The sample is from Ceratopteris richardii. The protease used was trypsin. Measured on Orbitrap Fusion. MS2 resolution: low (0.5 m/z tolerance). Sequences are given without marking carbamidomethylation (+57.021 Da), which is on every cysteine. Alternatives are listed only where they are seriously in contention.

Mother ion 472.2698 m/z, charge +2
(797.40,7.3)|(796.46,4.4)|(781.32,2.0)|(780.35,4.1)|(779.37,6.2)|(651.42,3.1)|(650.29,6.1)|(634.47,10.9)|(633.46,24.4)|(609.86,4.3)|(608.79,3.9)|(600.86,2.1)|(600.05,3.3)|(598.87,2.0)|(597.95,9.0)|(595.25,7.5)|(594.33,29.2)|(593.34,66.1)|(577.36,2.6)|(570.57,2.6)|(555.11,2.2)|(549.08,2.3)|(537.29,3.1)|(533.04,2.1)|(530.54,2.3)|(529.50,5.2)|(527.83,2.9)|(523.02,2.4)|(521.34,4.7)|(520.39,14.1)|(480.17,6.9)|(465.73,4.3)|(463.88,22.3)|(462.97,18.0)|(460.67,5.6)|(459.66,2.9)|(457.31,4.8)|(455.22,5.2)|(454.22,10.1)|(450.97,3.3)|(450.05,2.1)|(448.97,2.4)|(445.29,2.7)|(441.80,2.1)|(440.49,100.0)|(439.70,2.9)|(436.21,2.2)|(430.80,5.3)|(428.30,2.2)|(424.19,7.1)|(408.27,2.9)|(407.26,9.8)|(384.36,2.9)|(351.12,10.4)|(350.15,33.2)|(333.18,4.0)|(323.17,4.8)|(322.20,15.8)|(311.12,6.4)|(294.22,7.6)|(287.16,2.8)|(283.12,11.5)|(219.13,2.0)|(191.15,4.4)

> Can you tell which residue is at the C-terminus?
K = lysine.

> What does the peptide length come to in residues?
7 residues long.

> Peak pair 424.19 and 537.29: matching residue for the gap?
The distance between the peaks is 113.10, which fits the residue mass of leucine or isoleucine (L/I), 113.08.

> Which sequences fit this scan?
M(+15.99)YLLLFK (confidence 99%)

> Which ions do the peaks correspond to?
  633.46 y5
  520.39 y4
  283.12 a2
  634.47 y5 M+1
  407.26 y3
  294.22 y2
  797.40 b6
  424.19 b3
  311.12 b2
  779.37 b6-H2O
  650.29 b5
  521.34 y4 M+1
  796.46 y6
  537.29 b4
  651.42 b5 M+1
  408.27 y3 M+1